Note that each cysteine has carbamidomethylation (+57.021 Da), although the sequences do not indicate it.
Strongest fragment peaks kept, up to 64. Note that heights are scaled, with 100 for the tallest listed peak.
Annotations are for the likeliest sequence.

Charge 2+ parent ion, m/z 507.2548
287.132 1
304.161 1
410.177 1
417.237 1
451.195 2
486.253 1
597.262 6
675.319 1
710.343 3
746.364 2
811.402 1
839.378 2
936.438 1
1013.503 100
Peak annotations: 287.132 (y2-NH3+), 304.161 (y2+), 417.237 (y3+), 451.195 (b4-NH3+), 597.262 (b5+), 675.319 (y5+), 710.343 (b6+), 746.364 (y6+), 839.378 (b7+)
Sequence: [Gln->pyro-Glu]-QRAEELER, 99%
Formula: C41H68N14O16 | Error: +1.3 ppm | Matched intensity: 16% | Protein match: Lysozyme inhibitor LprI-like N-terminal domain-containing protein (CCNA_03086, A0A0H3CCB9) | Position in protein: 136-143 | Species: Caulobacter vibrioides | Order not shown by the fragments: Q1-R2

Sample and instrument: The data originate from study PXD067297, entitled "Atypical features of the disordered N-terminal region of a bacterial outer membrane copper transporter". Biological source: Caulobacter vibrioides NA1000. Digestion: trypsin. The instrument was timsTOF Pro.